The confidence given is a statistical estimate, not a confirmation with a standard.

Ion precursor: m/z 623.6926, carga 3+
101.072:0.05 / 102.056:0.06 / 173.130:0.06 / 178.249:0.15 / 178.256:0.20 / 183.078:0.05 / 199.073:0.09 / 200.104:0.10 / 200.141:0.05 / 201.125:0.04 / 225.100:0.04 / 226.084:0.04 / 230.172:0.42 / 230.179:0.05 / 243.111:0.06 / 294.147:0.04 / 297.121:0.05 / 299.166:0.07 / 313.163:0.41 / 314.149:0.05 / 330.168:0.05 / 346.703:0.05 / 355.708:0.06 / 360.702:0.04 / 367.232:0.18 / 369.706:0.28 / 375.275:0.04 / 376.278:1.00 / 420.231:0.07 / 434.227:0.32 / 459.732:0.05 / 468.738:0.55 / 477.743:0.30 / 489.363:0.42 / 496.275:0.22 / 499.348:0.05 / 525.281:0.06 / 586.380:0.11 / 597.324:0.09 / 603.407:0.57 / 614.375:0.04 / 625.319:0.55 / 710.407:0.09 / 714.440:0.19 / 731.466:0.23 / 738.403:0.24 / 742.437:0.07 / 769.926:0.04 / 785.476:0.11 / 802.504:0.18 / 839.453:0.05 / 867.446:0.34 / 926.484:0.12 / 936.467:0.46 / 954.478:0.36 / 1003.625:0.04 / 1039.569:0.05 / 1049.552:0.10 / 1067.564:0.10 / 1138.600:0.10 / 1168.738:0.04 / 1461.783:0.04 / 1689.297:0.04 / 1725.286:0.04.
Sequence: (tmt)-HEELESLAQNIK(tmt)
Assignment confidence: confident
Also possible: none found
Monoisotopic mass: 1868.0409 Da
Precursor error: +8.0 ppm
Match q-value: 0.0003
Protein match: Saccharopine dehydrogenase (Dhaf_1555, B8FP80)
Species: Desulfitobacterium hafniense
Peptide ends: one end was not made by the enzyme
Order not fixed by the main ion series: none
Fragment annotation:
101.072:0.05 imm(Q) / 102.056:0.06 imm(E) / 173.130:0.06 int(SL-CO) / 178.249:0.15 n/a / 178.256:0.20 n/a / 183.078:0.05 n/a / 199.073:0.09 n/a / 200.104:0.10 int(AQ) / 200.141:0.05 n/a / 201.125:0.04 int(SL) / 225.100:0.04 n/a / 226.084:0.04 n/a / 230.172:0.42 whole tag / 230.179:0.05 n/a / 243.111:0.06 int(QN) / 294.147:0.04 n/a / 297.121:0.05 n/a / 299.166:0.07 n/a / 313.163:0.41 b3 2+ / 314.149:0.05 int(AQN) / 330.168:0.05 int(LES) / 346.703:0.05 n/a / 355.708:0.06 n/a / 360.702:0.04 b4-H2O 2+ / 367.232:0.18 b1 / 369.706:0.28 b4 2+ / 375.275:0.04 n/a / 376.278:1.00 y1 / 420.231:0.07 n/a / 434.227:0.32 b5 2+ / 459.732:0.05 n/a / 468.738:0.55 b6-H2O 2+ / 477.743:0.30 b6 2+ / 489.363:0.42 y2 / 496.275:0.22 b2 / 499.348:0.05 n/a / 525.281:0.06 b7-H2O 2+ / 586.380:0.11 y3-NH3 / 597.324:0.09 a3 / 603.407:0.57 y3 / 614.375:0.04 n/a / 625.319:0.55 b3 / 710.407:0.09 a4 / 714.440:0.19 y4-NH3 / 731.466:0.23 y4 / 738.403:0.24 b4 / 742.437:0.07 n/a / 769.926:0.04 n/a / 785.476:0.11 y5-NH3 / 802.504:0.18 y5 / 839.453:0.05 a5 / 867.446:0.34 b5 / 926.484:0.12 a6 / 936.467:0.46 b6-H2O / 954.478:0.36 b6 / 1003.625:0.04 n/a / 1039.569:0.05 a7 / 1049.552:0.10 b7-H2O / 1067.564:0.10 b7 / 1138.600:0.10 b8 / 1168.738:0.04 n/a / 1461.783:0.04 n/a / 1689.297:0.04 n/a / 1725.286:0.04 n/a.

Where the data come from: Taxonomy: Desulfitobacterium hafniense DCB-2. Sample details: strain: DCB-2; material: cells; extract: OFF-Gel peptide fraction; fraction: 03. Proteins were subjected to digestion with trypsin. Acquired on Orbitrap Fusion Lumos with HCD.